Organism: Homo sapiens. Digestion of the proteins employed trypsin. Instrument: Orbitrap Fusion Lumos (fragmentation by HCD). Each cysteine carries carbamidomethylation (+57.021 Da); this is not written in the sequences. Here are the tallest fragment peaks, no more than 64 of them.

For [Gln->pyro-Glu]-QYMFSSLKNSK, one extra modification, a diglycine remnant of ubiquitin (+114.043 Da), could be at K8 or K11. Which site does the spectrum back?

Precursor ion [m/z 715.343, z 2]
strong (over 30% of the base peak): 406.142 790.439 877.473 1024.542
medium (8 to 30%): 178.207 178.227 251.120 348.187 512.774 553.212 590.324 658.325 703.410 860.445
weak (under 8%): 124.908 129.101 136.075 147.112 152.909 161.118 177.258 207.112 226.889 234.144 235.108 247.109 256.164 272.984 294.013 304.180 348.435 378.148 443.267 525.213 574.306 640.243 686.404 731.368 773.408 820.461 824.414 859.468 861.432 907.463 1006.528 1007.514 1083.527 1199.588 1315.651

The location is K8: [Gln->pyro-Glu]-QYMFSSLK[GG]NSK. y1+ at 147.112 and y2+ at 234.144: consistent with K8, not with K11.

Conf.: 99%
Labelled peaks: y1-H2O+ 129.101, imm. Y 136.075, y1+ 147.112, int(FS-CO) 207.112, y2+ 234.144, int(FS) 235.108, a2+ 247.109, y3+ 348.187, a3+ 378.148, b3+ 406.142, y8++ 512.774, a4+ 525.213, b4+ 553.212, y4+ 590.324, b5+ 640.243, y5+ 703.410, y6-NH3+ 773.408, y6+ 790.439, y7-H2O+ 859.468, y7-NH3+ 860.445, y7+ 877.473, y8-H2O+ 1006.528, y8-NH3+ 1007.514, y8+ 1024.542